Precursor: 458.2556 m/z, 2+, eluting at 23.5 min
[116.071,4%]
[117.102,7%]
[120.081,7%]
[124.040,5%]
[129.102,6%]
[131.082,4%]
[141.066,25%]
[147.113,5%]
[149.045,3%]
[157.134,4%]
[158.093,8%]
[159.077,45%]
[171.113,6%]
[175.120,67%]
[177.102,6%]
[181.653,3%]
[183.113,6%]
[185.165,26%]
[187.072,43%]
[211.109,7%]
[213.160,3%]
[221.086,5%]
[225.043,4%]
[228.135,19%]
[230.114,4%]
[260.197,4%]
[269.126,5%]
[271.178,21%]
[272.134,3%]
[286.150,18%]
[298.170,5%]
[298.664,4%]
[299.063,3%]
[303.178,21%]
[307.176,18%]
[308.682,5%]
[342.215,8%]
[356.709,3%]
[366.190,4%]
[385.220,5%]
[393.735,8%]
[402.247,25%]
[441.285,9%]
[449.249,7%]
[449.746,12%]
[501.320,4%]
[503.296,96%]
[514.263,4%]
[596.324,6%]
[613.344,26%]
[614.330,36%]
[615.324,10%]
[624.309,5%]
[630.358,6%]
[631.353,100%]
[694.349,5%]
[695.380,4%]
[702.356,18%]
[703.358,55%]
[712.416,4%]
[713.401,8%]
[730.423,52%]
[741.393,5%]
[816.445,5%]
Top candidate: EREVLNR
Match confidence: good
PTMs: none; Elemental formula: C37H66N14O13; Theoretical neutral mass: 914.4934 Da; Intensity explained: 19%
Peak assignments:
y1-NH3: 158.093
y1: 175.120
b2-NH3: 269.126
y2-NH3: 272.134
b2: 286.150
y3-NH3: 385.220
y6^2: 393.735
y3: 402.247
parent-H2O^2: 449.249
parent-NH3^2: 449.746
y4: 501.320
b4: 514.263
y5: 630.358
a6: 713.401
b6: 741.393

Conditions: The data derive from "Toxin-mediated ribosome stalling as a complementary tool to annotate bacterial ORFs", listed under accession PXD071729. The biological source of the sample is Mycobacterium tuberculosis H37Rv. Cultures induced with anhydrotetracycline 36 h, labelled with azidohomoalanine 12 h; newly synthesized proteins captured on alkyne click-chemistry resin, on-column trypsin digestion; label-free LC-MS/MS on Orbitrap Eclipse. The protease used was trypsin. Which instrument? Orbitrap Eclipse.